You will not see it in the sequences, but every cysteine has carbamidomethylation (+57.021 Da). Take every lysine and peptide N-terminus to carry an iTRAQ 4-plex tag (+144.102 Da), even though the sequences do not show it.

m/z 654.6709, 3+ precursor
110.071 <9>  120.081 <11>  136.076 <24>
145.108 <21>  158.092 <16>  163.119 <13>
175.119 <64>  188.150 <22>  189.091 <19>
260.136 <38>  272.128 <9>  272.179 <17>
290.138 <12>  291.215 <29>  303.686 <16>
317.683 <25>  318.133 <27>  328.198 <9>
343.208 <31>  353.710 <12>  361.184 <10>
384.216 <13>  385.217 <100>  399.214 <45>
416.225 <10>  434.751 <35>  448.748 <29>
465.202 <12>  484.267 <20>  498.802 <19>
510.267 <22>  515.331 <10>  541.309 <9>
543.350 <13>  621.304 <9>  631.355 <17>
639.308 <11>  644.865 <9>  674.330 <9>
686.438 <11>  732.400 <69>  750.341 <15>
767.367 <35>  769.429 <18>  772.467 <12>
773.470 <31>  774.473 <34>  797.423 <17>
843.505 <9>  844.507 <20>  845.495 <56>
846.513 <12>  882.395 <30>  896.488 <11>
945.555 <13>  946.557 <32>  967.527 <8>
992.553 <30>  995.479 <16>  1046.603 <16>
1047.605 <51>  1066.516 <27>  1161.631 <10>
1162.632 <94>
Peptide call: KGCYVALDQEAYTR - 0.99
Formula: C80[13C]6H136N22[15N]2O26S
Theoretical neutral mass: 1960.9920 Da
Precursor mass error: -0.6 ppm
Share of listed intensity explained: 31%
Backbone bonds with an ion: 9 of 13
Protein match: Long-chain fatty acid transport protein 4 (Slc27a4, Q91VE0)
Protein positions: 622-635
Order not shown by the fragments: K1-C3, A11-T13
Peak annotations: imm Y 136.076; intact tag 145.108; y_1-NH3 158.092; y_1 175.119; b_3 2+ 317.683; b_4 2+ 399.214; b_5 2+ 448.748; b_6 2+ 484.267; y_4 510.267; y_5-H2O 621.304; y_5 639.308; y_6-NH3 750.341; y_6 767.367; a_4 769.429; b_4 797.423; y_7 882.395; b_5 896.488; b_6 967.527; y_8 995.479; y_9 1066.516

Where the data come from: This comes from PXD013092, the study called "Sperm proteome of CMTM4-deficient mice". Sampled organism(s): Mus musculus. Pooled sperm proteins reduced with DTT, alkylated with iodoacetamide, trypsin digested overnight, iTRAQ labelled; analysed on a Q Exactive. The sample: material: sperm; itraq mix: Cmtm4 knockout and wild type. Proteins were cut into peptides with trypsin. Which instrument? Q Exactive.